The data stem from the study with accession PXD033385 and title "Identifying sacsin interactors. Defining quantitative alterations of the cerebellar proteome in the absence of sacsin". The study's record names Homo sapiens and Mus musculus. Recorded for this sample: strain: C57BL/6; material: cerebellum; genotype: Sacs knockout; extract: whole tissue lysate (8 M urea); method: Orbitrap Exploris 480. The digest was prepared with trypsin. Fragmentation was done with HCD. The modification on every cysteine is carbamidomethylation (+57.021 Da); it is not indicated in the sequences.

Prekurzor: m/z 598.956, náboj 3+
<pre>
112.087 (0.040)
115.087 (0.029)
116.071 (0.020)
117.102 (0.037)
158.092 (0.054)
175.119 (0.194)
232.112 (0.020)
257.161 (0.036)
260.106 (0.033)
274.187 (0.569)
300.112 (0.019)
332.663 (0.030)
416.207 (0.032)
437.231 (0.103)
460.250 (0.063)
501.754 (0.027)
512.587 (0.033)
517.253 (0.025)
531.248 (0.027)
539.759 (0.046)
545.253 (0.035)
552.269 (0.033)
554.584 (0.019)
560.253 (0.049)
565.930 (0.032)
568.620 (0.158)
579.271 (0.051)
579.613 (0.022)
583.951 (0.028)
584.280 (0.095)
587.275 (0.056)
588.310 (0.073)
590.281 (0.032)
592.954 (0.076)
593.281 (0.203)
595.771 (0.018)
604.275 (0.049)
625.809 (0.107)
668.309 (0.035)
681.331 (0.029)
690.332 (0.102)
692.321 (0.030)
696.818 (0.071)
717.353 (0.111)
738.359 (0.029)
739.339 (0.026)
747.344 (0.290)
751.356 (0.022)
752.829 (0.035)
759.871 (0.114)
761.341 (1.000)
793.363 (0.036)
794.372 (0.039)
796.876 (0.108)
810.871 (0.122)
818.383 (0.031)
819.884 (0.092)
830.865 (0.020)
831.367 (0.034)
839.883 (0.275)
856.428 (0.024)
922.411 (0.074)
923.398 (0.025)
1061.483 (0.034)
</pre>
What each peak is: 761.341 = b12++; 274.187 = y2; 839.883 = y13-NH3++; 593.281 = precursor-NH3+++; 175.119 = y1; 810.871 = b13++; 759.871 = y12-NH3++; 717.353 = y6; 625.809 = y10++; 437.231 = y7++; 690.332 = y11++; 592.954 = precursor-H2O+++; 922.411 = b7; 588.310 = y5; 696.818 = b11++; 460.250 = y4; 158.092 = y1-NH3; 604.275 = b9++; 539.759 = b8++; 112.087 = imm R-NH3; 257.161 = y2-NH3; 793.363 = b6; 545.253 = b4; 752.829 = b12-NH3++; 668.309 = b10++; 1061.483 = b8-NH3; 260.106 = b2; 552.269 = y9++; 512.587 = y12+++; 416.207 = b3; 565.930 = y13+++; 692.321 = b5; 681.331 = y11-H2O++; 501.754 = y8++; 531.248 = b8-NH3++; 517.253 = a4; 856.428 = y7-NH3; 232.112 = a2; 595.771 = b9-NH3++
Matches:
* VCREFTEREQGEVR, very high
Calculated mass: 1793.8479 Da
Matched intensity: 75%
Bond coverage: 13 of 13
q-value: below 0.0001
Neutral mass: 1793.846 Da
Order not fixed by the main ion series: none